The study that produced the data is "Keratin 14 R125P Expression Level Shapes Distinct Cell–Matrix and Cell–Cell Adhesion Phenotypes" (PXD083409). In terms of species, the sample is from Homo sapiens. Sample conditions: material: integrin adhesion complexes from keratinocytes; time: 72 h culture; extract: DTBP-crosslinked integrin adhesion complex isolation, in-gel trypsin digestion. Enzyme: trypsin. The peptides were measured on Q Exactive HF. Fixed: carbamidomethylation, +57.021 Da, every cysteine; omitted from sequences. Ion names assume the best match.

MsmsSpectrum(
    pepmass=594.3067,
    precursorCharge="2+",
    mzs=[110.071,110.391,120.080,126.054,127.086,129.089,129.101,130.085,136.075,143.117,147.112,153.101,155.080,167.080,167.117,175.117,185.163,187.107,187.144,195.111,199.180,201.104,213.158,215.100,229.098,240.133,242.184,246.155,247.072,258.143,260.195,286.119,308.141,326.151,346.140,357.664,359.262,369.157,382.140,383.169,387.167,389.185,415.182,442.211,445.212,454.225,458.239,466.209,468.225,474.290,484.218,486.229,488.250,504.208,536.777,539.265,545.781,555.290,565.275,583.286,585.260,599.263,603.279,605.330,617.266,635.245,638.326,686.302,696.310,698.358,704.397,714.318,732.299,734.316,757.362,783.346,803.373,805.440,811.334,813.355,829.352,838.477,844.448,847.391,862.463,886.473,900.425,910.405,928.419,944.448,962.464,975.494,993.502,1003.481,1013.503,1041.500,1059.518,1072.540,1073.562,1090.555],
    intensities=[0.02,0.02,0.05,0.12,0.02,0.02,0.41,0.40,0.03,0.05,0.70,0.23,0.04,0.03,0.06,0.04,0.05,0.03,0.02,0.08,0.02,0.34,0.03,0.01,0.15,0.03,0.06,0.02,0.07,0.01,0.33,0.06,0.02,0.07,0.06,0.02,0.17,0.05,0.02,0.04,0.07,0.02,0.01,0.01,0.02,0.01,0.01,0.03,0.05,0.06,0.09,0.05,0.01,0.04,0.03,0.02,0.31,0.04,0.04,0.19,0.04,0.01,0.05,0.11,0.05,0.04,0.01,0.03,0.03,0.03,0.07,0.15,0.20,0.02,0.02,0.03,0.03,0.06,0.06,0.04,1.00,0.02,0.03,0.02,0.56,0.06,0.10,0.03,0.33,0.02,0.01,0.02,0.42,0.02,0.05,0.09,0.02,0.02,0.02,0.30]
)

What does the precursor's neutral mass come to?
The calculation (m/z − 1.00728) × 2 returns 1186.599 Da.

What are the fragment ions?
129.101 → y1-H2O
130.085 → y1-NH3
147.112 → y1
167.117 → a2
185.163 → internal VL-CO
187.107 → internal DV-CO
195.111 → b2
201.104 → internal PM-CO
213.158 → internal VL
215.100 → internal DV
229.098 → internal PM
240.133 → internal GTV-H2O
242.184 → y2-H2O
247.072 → internal MD
258.143 → internal GTV
260.195 → y2
286.119 → internal PMG
308.141 → b3-H2O
326.151 → b3
346.140 → internal VMD
359.262 → y3
383.169 → b4
387.167 → internal PMGT
389.185 → internal MGTV
466.209 → b5-H2O
474.290 → y4
484.218 → b5
488.250 → y9-H2O++
536.777 → y10-H2O++
545.781 → y10++
555.290 → a6
565.275 → b6-H2O
583.286 → b6
605.330 → y5
696.310 → b7-H2O
704.397 → y6
805.440 → y7
811.334 → b8-H2O
829.352 → b8
844.448 → y8-H2O
862.463 → y8
900.425 → a9
910.405 → b9-H2O
928.419 → b9
975.494 → y9-H2O
993.502 → y9
1013.503 → a10
1041.500 → b10
1072.540 → y10-H2O
1090.555 → y10

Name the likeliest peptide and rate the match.
PPMGTVMDVLK
Assignment confidence: 0.90